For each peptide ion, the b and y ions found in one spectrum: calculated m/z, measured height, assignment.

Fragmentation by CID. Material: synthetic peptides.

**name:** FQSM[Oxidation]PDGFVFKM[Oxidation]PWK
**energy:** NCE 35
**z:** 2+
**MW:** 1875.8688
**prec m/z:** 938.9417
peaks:
276.134 [59] b2, 333.192 [37] y2
363.166 [96] b3, 430.245 [444] y3
476.260 [27] y7++, 510.202 [210] b4
577.280 [218] y4, 578.305 [89] y9++
607.254 [35] b5, 635.818 [39] y10++
684.344 [221] y11++, 705.375 [181] y5
722.281 [450] b6, 724.323 [47] b12++
757.862 [177] y12++, 779.303 [42] b7
801.378 [882] y13++, 852.444 [373] y6
865.889 [318] b14++, 926.371 [82] b8
951.512 [173] y7, 1025.440 [125] b9
1098.580 [85] y8, 1155.602 [958] y9
1172.508 [144] b10, 1270.629 [63] y10
1300.603 [156] b11, 1367.682 [1000] y11
1447.638 [165] b12, 1514.717 [34] y12
1544.691 [8] b13, 1601.749 [88] y13
1729.808 [19] y14, 1730.771 [11] b14

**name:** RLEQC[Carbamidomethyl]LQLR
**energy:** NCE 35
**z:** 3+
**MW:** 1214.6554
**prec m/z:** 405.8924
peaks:
175.119 [77] y1, 200.121 [12] b3++
208.634 [41] y3++, 264.150 [117] b4++
265.176 [128] y4++, 270.192 [65] b2
288.203 [240] y2, 344.166 [698] b5++
345.192 [176] y5++, 399.235 [200] b3
400.708 [14] b6++, 409.221 [5] y6++
416.262 [1000] y3, 464.737 [185] b7++
473.742 [8] y7++, 521.279 [74] b8++
527.294 [137] b4, 529.346 [483] y4
530.284 [406] y8++, 687.324 [271] b5
689.376 [140] y5, 800.408 [29] b6
817.435 [2] y6, 928.467 [8] b7

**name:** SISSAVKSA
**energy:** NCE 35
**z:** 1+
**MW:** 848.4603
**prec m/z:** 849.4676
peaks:
288.155 [23] b3, 305.182 [212] y3
375.187 [37] b4, 404.250 [81] y4
446.225 [162] b5, 475.287 [26] y5
545.293 [328] b6, 562.320 [65] y6
649.352 [156] y7, 673.388 [132] b7
760.420 [1000] b8, 762.436 [17] y8

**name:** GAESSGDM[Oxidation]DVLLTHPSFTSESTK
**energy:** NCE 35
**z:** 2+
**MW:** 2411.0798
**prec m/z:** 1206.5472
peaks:
335.193 [3] y3, 345.140 [1] b4
432.173 [4] b5, 464.235 [4] y4
489.194 [2] b6, 551.267 [27] y5
604.221 [19] b7, 611.291 [1] y11++
652.315 [40] y6, 667.833 [3] y12++
715.317 [8] b14++, 724.375 [3] y13++
751.256 [8] b8, 763.843 [2] b15++
773.909 [9] y14++, 799.383 [35] y7
807.359 [1] b16++, 831.423 [7] y15++
866.283 [51] b9, 886.415 [70] y8
904.940 [99] y16++, 931.417 [5] b18++
962.454 [13] y17++, 965.352 [107] b10
983.468 [1000] y9, 990.965 [50] y18++
1034.481 [37] y19++, 1039.455 [11] b20++
1077.997 [185] y20++, 1078.436 [185] b11
1082.971 [8] b21++, 1120.527 [405] y10
1133.494 [36] b22++, 1142.518 [47] y21++
1178.036 [11] y22++, 1191.520 [33] b12
1221.575 [319] y11, 1292.568 [52] b13
1334.659 [336] y12, 1429.626 [425] b14
1447.743 [238] y13, 1526.679 [11] b15
1546.811 [236] y14, 1613.711 [16] b16
1661.838 [48] y15, 1760.780 [33] b17
1808.874 [69] y16, 1861.827 [18] b18
1923.900 [2] y17, 1948.859 [6] b19
1980.922 [10] y18

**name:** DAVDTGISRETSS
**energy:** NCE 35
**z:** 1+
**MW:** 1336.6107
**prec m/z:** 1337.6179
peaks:
401.167 [1] b4, 423.172 [1] y4
502.214 [2] b5, 559.236 [3] b6
579.273 [8] y5, 666.305 [15] y6
672.320 [8] b7, 759.352 [3] b8
779.389 [9] y7, 836.411 [24] y8
915.453 [32] b9, 937.458 [1000] y9
1044.496 [22] b10, 1052.485 [30] y10
1145.543 [11] b11, 1151.554 [13] y11
1222.591 [672] y12, 1232.575 [40] b12

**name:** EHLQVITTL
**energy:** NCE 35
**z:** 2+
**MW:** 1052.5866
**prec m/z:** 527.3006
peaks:
233.150 [250] y2, 267.109 [12] b2
304.164 [1] b5++, 334.197 [495] y3
360.706 [15] b6++, 380.193 [16] b3
411.229 [60] b7++, 447.281 [179] y4
461.753 [197] b8++, 508.251 [54] b4
546.350 [43] y5, 607.320 [275] b5
674.408 [15] y6, 720.404 [1000] b6
787.492 [10] y7, 821.452 [369] b7
922.499 [157] b8

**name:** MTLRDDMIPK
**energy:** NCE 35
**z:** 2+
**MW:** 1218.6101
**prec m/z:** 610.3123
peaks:
233.095 [10] b2, 244.166 [312] y2
302.162 [20] y5++, 309.157 [3] b5++
346.180 [8] b3, 357.250 [14] y3
432.191 [11] b7++, 488.290 [133] y4
494.268 [33] y8++, 502.281 [23] b4
537.260 [47] b9++, 603.317 [35] y5
617.308 [31] b5, 718.344 [9] y6
732.334 [269] b6, 863.375 [79] b7
874.445 [6] y7, 976.459 [1000] b8
987.529 [8] y8, 1073.512 [31] b9
1088.577 [6] y9

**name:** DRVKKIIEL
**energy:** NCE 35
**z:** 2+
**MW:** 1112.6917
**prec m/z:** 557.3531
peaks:
250.153 [6] b4++, 261.145 [66] y2
272.135 [27] b2, 308.207 [2] y5++
314.200 [3] b5++, 370.742 [80] b6++
371.204 [80] b3, 372.255 [12] y6++
374.229 [33] y3, 421.789 [18] y7++
427.285 [314] b7++, 487.313 [20] y4
491.806 [1000] b8++, 499.299 [64] b4
499.840 [611] y8++, 615.408 [21] y5
627.394 [109] b5, 740.478 [244] b6
743.503 [12] y6, 842.571 [13] y7
853.562 [214] b7, 982.604 [11] b8

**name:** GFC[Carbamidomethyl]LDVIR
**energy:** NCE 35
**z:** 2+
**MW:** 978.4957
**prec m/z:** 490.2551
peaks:
175.119 [67] y1, 205.097 [121] b2
251.653 [1] y4++, 288.203 [115] y2
308.195 [1] y5++, 365.128 [393] b3
387.271 [158] y3, 388.210 [1000] y6++
461.744 [34] y7++, 478.212 [100] b4
502.298 [352] y4, 593.239 [53] b5
615.382 [603] y5, 692.307 [91] b6
775.413 [537] y6, 805.391 [104] b7

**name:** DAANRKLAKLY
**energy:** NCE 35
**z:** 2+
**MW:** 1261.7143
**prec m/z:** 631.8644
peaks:
182.081 [16] y1, 187.071 [12] b2
258.108 [8] b3, 295.165 [50] y2
304.194 [6] y5++, 368.242 [4] y6++
372.151 [8] b4, 385.219 [13] b7++
420.738 [25] b8++, 423.260 [64] y3
446.292 [8] y7++, 484.785 [637] b9++
494.297 [67] y4, 503.314 [18] y8++
528.253 [32] b5, 538.832 [48] y9++
541.327 [1000] b10++, 574.351 [428] y10++
607.381 [29] y5, 656.347 [40] b6
735.476 [18] y6, 769.432 [122] b7
840.469 [174] b8, 891.577 [10] y7
968.564 [61] b9, 1005.620 [10] y8
1076.657 [4] y9, 1081.648 [33] b10
1147.695 [4] y10

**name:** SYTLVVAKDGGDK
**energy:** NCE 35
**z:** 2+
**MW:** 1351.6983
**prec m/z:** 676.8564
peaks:
251.103 [52] b2, 262.140 [24] y2
310.156 [6] y6++, 319.161 [51] y3
345.674 [5] y7++, 352.150 [159] b3
376.183 [281] y4, 395.209 [24] y8++
431.755 [14] b8++, 444.743 [73] y9++
465.234 [83] b4, 489.269 [12] b9++
491.210 [207] y5, 501.285 [85] y10++
517.779 [14] b10++, 546.290 [224] b11++
551.809 [365] y11++, 564.303 [183] b5
603.804 [21] b12++, 619.305 [213] y6
633.340 [65] y12++, 663.371 [64] b6
690.342 [379] y7, 734.408 [39] b7
789.410 [1000] y8, 862.503 [23] b8
888.479 [511] y9, 977.530 [281] b9
1001.563 [215] y10, 1034.552 [52] b10
1091.573 [41] b11, 1102.610 [117] y11
1206.600 [135] b12

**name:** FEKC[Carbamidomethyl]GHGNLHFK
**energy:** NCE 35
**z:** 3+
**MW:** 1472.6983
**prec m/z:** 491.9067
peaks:
147.113 [22] y1, 203.110 [2] b3++
216.124 [1] y3++, 272.666 [2] y4++
277.118 [187] b2, 283.126 [1] b4++
294.181 [128] y2, 358.198 [27] y6++
380.166 [103] b6++, 405.213 [7] b3
408.677 [20] b7++, 426.727 [56] y7++
431.240 [60] y3, 455.238 [61] y8++
465.698 [57] b8++, 522.240 [32] b9++
535.253 [168] y9++, 544.324 [32] y4
565.244 [14] b4, 590.769 [536] b10++
599.301 [1000] y10++, 622.265 [16] b5
658.367 [39] y5, 664.304 [526] b11++
715.389 [199] y6, 759.324 [20] b6
816.346 [2] b7, 852.448 [12] y7
909.469 [15] y8, 930.389 [3] b8
1043.473 [14] b9, 1069.500 [13] y9
1180.532 [4] b10